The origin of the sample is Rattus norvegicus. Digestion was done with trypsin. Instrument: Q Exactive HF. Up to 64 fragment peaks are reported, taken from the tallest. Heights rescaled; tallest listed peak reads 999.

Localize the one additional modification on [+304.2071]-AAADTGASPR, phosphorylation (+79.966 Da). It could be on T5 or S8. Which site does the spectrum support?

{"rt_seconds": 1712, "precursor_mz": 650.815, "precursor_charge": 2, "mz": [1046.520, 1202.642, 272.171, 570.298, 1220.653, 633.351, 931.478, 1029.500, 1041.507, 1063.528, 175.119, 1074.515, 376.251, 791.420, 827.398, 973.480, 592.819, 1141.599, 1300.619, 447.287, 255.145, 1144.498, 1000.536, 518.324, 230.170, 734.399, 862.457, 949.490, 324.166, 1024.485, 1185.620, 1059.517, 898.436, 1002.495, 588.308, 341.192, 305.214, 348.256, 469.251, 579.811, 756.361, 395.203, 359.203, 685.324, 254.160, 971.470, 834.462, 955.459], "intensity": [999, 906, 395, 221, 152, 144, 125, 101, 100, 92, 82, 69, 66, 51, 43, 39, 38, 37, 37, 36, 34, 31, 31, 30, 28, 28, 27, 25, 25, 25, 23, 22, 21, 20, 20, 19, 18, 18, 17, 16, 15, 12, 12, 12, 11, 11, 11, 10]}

It is S8, and not T5, that fits b5+ at 734.399, b6+ at 791.420 and b7+ at 862.457. The answer is S8, corresponding to [+304.2071]-AAADTGAS[+79.9663]PR.

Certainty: near certain, 99%
Annotated peaks: {"272.171": "y2+", "570.298": "y6-H3PO4+", "633.351": "b4+", "931.478": "b8-H3PO4+", "175.119": "y1+", "376.251": "b1+", "791.420": "b6+", "827.398": "y9-H3PO4+", "1300.619": "precursor+", "447.287": "b2+", "255.145": "y2-NH3+", "518.324": "b3+", "734.399": "b5+", "862.457": "b7+", "341.192": "y3-H3PO4+", "305.214": "whole tag", "348.256": "a1+", "469.251": "y5-H3PO4+", "756.361": "y8-H3PO4+", "685.324": "y7-H3PO4+", "254.160": "y2-H2O+", "834.462": "a7+"}